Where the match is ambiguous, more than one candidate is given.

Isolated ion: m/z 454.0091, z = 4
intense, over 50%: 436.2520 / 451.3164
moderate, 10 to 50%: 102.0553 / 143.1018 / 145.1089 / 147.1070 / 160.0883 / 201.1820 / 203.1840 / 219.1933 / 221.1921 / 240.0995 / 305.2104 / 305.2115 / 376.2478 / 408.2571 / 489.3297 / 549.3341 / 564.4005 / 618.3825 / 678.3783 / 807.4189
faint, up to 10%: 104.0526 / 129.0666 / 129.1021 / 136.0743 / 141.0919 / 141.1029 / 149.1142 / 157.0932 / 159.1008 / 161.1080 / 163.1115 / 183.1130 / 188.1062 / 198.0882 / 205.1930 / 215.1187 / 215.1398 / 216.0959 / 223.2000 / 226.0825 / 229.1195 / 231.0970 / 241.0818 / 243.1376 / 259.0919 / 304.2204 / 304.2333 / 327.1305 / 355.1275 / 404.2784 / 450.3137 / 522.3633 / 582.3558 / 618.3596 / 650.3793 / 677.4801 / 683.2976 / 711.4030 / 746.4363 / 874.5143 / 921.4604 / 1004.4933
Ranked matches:
  [iTRAQ8plex]-MLEENTNILK[iTRAQ8plex] (0.99)
Error: -11.2 ppm | Intensity explained: 43% | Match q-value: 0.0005 | Protein: Tropomodulin-3 (Tmod3, Q9JHJ0) | Protein's organism: Mus musculus | Observed mass: 1812.007 Da
Peak annotations:
102.0553,Imm-E
104.0526,Imm-M
305.2115,tag ion
408.2571,a1
436.2520,b1
451.3164,y1
549.3341,b2
564.4005,y2
650.3793,a3
677.4801,y3
678.3783,b3
807.4189,b4
921.4604,b5
1004.4933,b6-H2O

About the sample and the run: Biological source: Mus musculus. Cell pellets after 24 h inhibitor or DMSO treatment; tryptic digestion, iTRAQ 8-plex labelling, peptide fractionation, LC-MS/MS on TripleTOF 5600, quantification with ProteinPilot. The sample: material: cultured fibroblast cells; time: 24 h treatment; medium: DMEM with 10% fetal bovine serum; mixed in run: normal NIH-3T3 and Ras-transformed NIH-3T3 cells treated with vehicle (DMSO), geldanamycin, PU-H71 or pochoxime A. The sample was digested using trypsin. The data come from TripleTOF 5600.